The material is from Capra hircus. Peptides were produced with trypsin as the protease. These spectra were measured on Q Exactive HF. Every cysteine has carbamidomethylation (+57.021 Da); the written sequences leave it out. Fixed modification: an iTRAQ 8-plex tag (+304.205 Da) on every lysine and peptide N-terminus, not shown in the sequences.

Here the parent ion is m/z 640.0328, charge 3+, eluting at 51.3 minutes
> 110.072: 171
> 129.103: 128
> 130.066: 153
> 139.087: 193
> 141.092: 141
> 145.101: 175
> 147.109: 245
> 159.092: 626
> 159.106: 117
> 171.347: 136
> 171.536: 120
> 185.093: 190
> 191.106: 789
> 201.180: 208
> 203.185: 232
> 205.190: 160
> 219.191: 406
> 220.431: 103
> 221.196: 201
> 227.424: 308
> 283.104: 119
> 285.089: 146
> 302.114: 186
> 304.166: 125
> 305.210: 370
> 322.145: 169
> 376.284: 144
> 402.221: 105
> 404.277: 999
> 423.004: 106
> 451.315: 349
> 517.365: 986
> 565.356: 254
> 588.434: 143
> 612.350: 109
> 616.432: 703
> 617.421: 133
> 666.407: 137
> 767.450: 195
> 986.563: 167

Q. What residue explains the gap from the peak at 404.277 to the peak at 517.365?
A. Difference 113.088, in line with leucine or isoleucine (L/I) (residue mass 113.084).

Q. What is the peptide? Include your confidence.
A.
* VIVWDSFTTNK: 0.99

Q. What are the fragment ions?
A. {"451.315": "y(1)", "565.356": "y(2)", "666.407": "y(3)", "767.450": "y(4)", "404.277": "b(1)", "517.365": "b(2)", "616.432": "b(3)", "986.563": "b(6)-H2O", "376.284": "a(1)", "588.434": "a(3)", "302.114": "internal WD", "159.092": "imm. W", "305.210": "tag ion"}

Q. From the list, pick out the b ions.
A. b1, b2 and b3.

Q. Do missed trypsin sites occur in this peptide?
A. No, none.

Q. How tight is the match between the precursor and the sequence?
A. The theoretical value, m/z 640.0347, yields a relative error of -2.9 ppm.